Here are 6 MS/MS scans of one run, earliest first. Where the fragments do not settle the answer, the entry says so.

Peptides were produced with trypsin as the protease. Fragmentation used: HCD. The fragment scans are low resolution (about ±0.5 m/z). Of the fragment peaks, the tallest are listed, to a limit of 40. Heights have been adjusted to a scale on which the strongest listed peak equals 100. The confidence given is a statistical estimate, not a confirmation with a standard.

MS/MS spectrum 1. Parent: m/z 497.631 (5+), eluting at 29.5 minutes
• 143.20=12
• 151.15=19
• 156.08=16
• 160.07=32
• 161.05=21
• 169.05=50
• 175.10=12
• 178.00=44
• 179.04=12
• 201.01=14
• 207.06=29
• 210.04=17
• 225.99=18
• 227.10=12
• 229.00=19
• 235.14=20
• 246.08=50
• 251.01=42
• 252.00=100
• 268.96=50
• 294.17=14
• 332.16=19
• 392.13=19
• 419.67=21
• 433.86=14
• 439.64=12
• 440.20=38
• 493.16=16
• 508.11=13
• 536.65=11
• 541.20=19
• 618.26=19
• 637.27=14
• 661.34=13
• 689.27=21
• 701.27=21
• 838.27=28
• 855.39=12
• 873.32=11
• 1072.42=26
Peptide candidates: {"C[+57.0215]IC[+57.0215]RPGFAPSHEPHHC[+57.0215]TPARP": "highly likely"}
Precursor neutral mass: 2483.119 Da
Fragment matches:
440.20 y4
541.20 y5
701.27 y6
838.27 y7
419.67 y7^2+
1072.42 y9
536.65 y9^2+
873.32 b7-18
246.08 a2

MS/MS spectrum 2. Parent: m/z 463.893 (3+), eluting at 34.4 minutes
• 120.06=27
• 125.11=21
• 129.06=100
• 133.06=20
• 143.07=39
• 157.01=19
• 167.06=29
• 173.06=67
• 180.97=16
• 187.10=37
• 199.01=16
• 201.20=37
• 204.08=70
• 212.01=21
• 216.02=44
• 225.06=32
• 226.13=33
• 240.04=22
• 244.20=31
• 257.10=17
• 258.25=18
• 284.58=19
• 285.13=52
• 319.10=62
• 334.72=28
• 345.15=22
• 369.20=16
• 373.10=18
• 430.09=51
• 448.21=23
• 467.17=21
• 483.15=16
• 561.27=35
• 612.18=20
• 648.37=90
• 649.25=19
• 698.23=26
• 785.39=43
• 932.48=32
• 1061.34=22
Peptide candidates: {"LSQEFHSLEDK[+57.0215]": "about even", "LSQEFHSLED[+57.0215]K": "less likely"}
The doubt is over which residue is modified.
Precursor neutral mass: 1388.657 Da
Fragment matches (top candidate):
204.08 y1
319.10 y2
448.21 y3
561.27 y4
648.37 y5
785.39 y6
932.48 y7
467.17 y7^2+
1061.34 y8
201.20 b2
187.10 y1-17
173.06 a2
120.06 immonium F
649.25 y5 isotope

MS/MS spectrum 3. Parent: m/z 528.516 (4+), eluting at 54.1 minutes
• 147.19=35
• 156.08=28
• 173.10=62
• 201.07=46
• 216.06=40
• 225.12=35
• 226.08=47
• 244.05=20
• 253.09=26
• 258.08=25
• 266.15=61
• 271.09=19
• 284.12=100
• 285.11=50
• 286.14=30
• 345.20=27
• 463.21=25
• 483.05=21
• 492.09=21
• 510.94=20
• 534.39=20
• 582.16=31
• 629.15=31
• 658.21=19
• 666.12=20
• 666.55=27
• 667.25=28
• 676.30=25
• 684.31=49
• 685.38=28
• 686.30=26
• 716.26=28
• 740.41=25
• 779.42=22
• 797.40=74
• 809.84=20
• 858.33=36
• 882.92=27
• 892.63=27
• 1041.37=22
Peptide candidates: {"LSQEFHSLEDKLDLD[+57.0215]HK": "about even", "LSQEFHSLEDKLD[+57.0215]LDHK": "less likely"}
The doubt is over which residue is modified.
Precursor neutral mass: 2110.035 Da
Fragment matches (top candidate):
147.19 y1
284.12 y2
684.31 y5
797.40 y6
201.07 b2
658.21 b11^2+
266.15 y2-18
667.25 y5-17
779.42 y6-18
676.30 y11-18^2+
882.92 y14-18^2+
173.10 a2

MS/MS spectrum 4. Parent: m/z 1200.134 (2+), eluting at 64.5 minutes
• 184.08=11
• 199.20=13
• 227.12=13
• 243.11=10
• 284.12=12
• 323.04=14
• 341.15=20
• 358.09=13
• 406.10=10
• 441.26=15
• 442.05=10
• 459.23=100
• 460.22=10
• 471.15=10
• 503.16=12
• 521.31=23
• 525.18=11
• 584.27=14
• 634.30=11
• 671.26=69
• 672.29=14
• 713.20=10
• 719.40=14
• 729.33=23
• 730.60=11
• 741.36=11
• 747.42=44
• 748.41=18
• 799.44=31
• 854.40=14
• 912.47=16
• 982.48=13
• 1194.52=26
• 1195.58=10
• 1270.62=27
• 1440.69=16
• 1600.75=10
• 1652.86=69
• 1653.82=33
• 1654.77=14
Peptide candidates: {"LLNN[+0.9840]KYPDAVATWLKPDPSQK": "more likely than not", "LLN[+0.9840]NKYPDAVATWLKPDPSQK": "less likely"}
The doubt is over which residue is modified.
Precursor neutral mass: 2398.253 Da
Fragment matches (top candidate):
459.23 y4
671.26 y6
799.44 y7
912.47 y8
1270.62 y11
1440.69 y13
1652.86 y15
227.12 b2
341.15 b3
584.27 b5
747.42 b6
1600.75 b14
441.26 y4-18
323.04 b3-18
729.33 b6-18
199.20 a2
719.40 a6
460.22 y4 isotope
672.29 y6 isotope
748.41 b6 isotope
1653.82 y15 isotope

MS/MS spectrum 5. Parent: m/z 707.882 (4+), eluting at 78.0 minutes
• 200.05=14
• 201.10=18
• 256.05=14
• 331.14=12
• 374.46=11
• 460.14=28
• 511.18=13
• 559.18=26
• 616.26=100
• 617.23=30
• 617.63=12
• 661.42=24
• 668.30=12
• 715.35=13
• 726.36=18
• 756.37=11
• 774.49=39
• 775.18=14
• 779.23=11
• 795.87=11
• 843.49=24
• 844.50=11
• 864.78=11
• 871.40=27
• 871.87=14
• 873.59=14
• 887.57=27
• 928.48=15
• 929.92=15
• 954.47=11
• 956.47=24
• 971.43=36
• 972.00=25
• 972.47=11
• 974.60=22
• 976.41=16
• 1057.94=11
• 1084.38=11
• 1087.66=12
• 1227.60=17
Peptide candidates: {"KGIQSFLLSIYNEH[+57.0215]GIQQVGVEVGR": "more likely than not"}
Precursor neutral mass: 2827.499 Da
Fragment matches:
331.14 y3
460.14 y4
559.18 y5
616.26 y6
715.35 y7
843.49 y8
668.30 y12^2+
871.40 y15^2+
661.42 b6
774.49 b7
887.57 b8
974.60 b9
1087.66 b10
929.92 b16^2+
1057.94 b18^2+
954.47 y9-17
756.37 b7-18
956.47 b9-18
971.43 y9 or y17^2+
617.23 y6 isotope

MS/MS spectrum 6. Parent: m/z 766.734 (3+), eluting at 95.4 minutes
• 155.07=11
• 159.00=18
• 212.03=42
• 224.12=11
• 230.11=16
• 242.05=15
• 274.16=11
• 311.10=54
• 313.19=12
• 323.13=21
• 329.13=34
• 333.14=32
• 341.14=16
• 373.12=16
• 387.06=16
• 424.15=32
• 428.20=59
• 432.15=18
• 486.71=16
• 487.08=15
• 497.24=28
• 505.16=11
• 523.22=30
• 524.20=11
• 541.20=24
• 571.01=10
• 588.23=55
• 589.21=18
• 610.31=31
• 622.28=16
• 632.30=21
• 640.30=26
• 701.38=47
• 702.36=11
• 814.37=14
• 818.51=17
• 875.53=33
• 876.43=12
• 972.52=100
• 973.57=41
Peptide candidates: {"[+57.0215]-ATVVC[+57.0215]LISDFYPGSVTVVWK": "more likely than not"}
Precursor neutral mass: 2297.180 Da
Fragment matches:
333.14 y2
432.15 y3
632.30 y5
818.51 y7
875.53 y8
972.52 y9
486.71 y9^2+
230.11 b2
329.13 b3
428.20 b4
588.23 b5
701.38 b6
814.37 b7
212.03 b2-18
311.10 b3-18
159.00 immonium W
589.21 b5 isotope
702.36 b6 isotope
876.43 y8 isotope
973.57 y9 isotope